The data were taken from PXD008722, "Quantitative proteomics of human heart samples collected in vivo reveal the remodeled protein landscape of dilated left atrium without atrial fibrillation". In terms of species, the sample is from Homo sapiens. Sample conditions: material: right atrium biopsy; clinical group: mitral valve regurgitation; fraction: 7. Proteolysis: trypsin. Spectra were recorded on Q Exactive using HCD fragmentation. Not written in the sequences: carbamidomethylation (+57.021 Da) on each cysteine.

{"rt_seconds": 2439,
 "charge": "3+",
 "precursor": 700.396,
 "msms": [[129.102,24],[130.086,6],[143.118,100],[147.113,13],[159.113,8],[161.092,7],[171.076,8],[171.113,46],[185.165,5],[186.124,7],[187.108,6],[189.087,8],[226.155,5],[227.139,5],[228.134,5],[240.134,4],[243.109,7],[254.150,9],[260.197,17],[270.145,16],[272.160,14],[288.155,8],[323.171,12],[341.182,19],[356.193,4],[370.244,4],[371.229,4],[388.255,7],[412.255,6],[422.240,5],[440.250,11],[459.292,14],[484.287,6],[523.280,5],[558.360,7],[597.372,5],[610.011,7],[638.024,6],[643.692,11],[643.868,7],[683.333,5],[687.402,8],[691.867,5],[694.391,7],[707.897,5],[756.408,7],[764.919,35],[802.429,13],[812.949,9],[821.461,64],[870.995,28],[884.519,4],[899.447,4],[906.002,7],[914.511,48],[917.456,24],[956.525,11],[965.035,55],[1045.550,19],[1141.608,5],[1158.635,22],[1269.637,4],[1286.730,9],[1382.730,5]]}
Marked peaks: 143.118 [a2]; 821.461 [y14^2]; 965.035 [y17^2]; 914.511 [y16^2]; 171.113 [b2]; 764.919 [y13^2]; 870.995 [y15^2]; 917.456 [y8]; 129.102 [y1-H2O]; 1158.635 [y10]; 341.182 [b4-H2O]; 1045.550 [y9]; 260.197 [y2]; 270.145 [internal TSV-H2O]; 272.160 [b3]; 459.292 [y4]; 147.113 [y1]; 802.429 [y7]; 956.525 [y17-NH3^2]; 440.250 [b5-H2O]; 643.692 [y17^3]; 1286.730 [y11]; 254.150 [b3-H2O]; 812.949 [y14-NH3^2]; 687.402 [y6]; 171.076 [internal TS-H2O]; 288.155 [internal TSV]; 189.087 [internal TS]; 159.113 [internal SV-CO]; 694.391 [p-H2O^3]; 243.109 [internal NQ]; 388.255 [y3]; 906.002 [y16-NH3^2]; 558.360 [y5]; 161.092 [internal TS-CO]; 756.408 [y13-NH3^2]; 610.011 [y16^3]; 643.868 [y11^2]; 412.255 [internal VAQL]; 130.086 [y1-NH3]; 484.287 [internal INQK]; 187.108 [internal SV]; 228.134 [internal IN]; 523.280 [y9^2]; 707.897 [y12^2]; 1141.608 [y10-NH3]; 356.193 [internal INQ]; 899.447 [y8-H2O]; 371.229 [y3-NH3]; 370.244 [y3-H2O]
Call: GLTSVINQKLKDDEVAQLK
Probability: 99%
Calculated mass: 2098.1634 Da
Organism: Homo sapiens
Order taken from the database: G1-L2